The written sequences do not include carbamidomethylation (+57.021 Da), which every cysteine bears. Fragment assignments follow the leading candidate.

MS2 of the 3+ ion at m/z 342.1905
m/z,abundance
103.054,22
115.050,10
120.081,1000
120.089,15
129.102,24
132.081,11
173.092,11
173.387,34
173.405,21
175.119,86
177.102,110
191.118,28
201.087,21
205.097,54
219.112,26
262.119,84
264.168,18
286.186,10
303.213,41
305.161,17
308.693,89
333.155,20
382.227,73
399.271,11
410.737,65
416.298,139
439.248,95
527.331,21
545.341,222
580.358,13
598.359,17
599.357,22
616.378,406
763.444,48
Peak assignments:
m/z 115.050: int. GG
m/z 120.081: Imm-F
m/z 173.092: int. AE-CO
m/z 175.119: y(1)
m/z 177.102: a(2)
m/z 191.118: int. FA-CO
m/z 201.087: int. AE
m/z 205.097: b(2)
m/z 219.112: int. FA
m/z 262.119: b(3)
m/z 264.168: y(4)-H2O²⁺
m/z 286.186: y(2)-NH3
m/z 303.213: y(2)
m/z 308.693: y(5)²⁺
m/z 333.155: int. GGFA
m/z 382.227: y(6)²⁺
m/z 399.271: y(3)-NH3
m/z 410.737: y(7)²⁺
m/z 416.298: y(3)
m/z 439.248: y(8)²⁺
m/z 527.331: y(4)-H2O
m/z 545.341: y(4)
m/z 599.357: y(5)-NH3
m/z 616.378: y(5)
m/z 763.444: y(6)
Matches:
  FGGFAELKR (99%)
Modifications: none; Molecular formula: C48H73N13O12; Calculated monoisotopic mass: 1023.5502 Da; Explained intensity: 94%; Backbone bonds with an ion: 8 of 8; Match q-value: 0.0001; Species: Ferrimicrobium acidiphilum; Neutral mass: 1023.550 Da

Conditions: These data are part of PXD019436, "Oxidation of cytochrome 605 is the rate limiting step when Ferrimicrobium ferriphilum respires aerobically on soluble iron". Sample origin: Ferrimicrobium acidiphilum DSM 19497. The sample: run type: fraction series; strain: DSM 19497; material: cells; fraction: basic reverse phase fraction 11. The proteins underwent trypsin digestion. Spectra were acquired by HCD fragmentation; the instrument was Orbitrap Fusion.